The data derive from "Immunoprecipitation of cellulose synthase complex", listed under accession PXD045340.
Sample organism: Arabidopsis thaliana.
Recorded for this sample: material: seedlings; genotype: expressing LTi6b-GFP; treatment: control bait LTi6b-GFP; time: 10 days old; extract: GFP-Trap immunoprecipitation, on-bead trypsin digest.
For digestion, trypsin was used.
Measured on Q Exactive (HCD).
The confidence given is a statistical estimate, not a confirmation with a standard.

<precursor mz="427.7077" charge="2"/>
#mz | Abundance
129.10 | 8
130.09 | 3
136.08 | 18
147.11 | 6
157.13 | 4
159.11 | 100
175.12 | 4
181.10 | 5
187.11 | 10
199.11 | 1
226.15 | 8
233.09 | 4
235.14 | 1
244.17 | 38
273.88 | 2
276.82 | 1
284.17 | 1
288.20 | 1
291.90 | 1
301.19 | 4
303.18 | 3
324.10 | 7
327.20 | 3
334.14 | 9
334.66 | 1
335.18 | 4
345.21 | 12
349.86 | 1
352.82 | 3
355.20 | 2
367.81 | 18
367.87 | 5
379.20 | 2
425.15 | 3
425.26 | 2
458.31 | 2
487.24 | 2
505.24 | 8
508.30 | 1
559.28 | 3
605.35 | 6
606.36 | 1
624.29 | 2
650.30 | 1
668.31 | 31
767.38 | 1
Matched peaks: 129.10 [y1-18], 130.09 [y1-17], 136.08 [Imm-Y], 147.11 [y1], 159.11 [a2], 181.10 [internal-TP-18], 187.11 [b2], 199.11 [internal-TP], 226.15 [y2-18], 244.17 [y2], 324.10 [internal-YC[Carbamidomethyl]], 327.20 [y3-18], 334.66 [y5^2], 345.21 [y3], 425.15 [internal-YC[Carbamidomethyl]T], 487.24 [y4-18], 505.24 [y4], 650.30 [y5-18], 668.31 [y5], 767.38 [y6]
What it could be: {"SVYC[Carbamidomethyl]TPK": "99%"}
PTMs: carbamidomethylation on C4
Elemental formula: C37H59N9O12S
Precursor error: +0.5 ppm
Share of listed intensity explained: 75%
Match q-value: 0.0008
Neutral mass: 853.401 Da